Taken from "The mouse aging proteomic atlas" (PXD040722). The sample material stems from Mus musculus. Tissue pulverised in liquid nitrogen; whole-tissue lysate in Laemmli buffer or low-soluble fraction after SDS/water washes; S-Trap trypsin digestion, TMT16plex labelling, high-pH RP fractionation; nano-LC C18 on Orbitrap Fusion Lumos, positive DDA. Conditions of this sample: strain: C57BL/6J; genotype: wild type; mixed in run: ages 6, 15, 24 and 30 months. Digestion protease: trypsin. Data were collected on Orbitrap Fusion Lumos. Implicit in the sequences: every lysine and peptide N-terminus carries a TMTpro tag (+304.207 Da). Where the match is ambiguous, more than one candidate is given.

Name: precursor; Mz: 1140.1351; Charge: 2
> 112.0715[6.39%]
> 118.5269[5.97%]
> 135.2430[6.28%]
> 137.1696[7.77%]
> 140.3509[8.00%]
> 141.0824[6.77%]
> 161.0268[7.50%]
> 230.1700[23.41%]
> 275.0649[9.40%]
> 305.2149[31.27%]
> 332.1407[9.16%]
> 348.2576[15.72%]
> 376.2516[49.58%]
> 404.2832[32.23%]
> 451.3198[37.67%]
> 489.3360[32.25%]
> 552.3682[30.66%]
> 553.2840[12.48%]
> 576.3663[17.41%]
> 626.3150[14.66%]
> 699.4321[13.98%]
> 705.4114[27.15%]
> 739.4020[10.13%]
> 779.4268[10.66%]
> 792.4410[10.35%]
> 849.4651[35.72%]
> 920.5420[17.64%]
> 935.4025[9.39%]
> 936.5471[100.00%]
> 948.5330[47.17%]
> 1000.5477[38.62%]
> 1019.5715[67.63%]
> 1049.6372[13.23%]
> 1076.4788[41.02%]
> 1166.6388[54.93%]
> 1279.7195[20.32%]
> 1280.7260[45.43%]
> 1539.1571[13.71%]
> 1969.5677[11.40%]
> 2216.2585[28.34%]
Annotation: 936.5471 y6-CH4SO, 1019.5715 b8, 1166.6388 b9, 376.2516 b1, 948.5330 b7, 1000.5477 y6, 451.3198 y1, 849.4651 b6, 489.3360 b2, 305.2149 cleaved tag, 552.3682 y2, 705.4114 b4, 1279.7195 b10, 920.5420 a7, 576.3663 b3, 348.2576 a1, 699.4321 y3, 1049.6372 y7-CH4SO, 779.4268 y12-NH3 2+, 792.4410 b5
ID: AISESGVAFIPGM[+15.9949]FTK (0.99)
Mods: oxidation on M13
Theoretical neutral mass: 2278.2528 Da
Precursor mass error: +1.2 ppm
Share of listed intensity explained: 68%
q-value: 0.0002
Taxon: Mus musculus
Precursor neutral mass: 2278.256 Da
Order taken from the database: P11-M13